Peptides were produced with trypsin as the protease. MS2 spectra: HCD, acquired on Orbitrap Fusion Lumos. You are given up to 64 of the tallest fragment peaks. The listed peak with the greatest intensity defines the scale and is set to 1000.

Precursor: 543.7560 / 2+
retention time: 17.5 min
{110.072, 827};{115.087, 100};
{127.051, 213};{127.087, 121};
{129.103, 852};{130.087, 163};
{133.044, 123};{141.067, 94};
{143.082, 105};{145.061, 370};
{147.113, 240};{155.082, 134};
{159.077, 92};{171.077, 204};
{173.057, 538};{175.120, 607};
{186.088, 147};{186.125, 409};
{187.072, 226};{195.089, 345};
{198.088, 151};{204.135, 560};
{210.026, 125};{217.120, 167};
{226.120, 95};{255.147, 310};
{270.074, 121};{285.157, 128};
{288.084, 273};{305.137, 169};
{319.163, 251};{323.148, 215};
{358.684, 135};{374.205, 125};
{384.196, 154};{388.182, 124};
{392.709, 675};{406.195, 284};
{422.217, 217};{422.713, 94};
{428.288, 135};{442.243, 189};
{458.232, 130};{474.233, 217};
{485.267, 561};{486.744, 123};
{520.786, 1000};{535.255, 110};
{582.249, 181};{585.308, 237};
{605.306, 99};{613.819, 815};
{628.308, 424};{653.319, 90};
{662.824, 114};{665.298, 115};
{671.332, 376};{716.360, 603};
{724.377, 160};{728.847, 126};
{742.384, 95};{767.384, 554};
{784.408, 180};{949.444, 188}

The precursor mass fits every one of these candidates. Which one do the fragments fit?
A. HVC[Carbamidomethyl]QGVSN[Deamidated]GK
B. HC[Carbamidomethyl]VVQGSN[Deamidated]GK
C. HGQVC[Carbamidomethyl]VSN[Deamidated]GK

C = HGQVC[Carbamidomethyl]VSN[Deamidated]GK. Count of matched b and y ions: 6 for A, 5 for B and 10 for C.

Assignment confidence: 99%
Peak annotations:
110.07	imm H
129.10	y1-18
130.09	y1-17
133.04	imm C(cam)
147.11	y1
186.13	y2-18
195.09	b2
204.14	y2
285.16	int. GQV
305.14	b3-18
319.16	y3
323.15	b3
388.18	y4-18
406.20	y4
422.22	b4
582.25	b5
665.30	y6
949.44	y9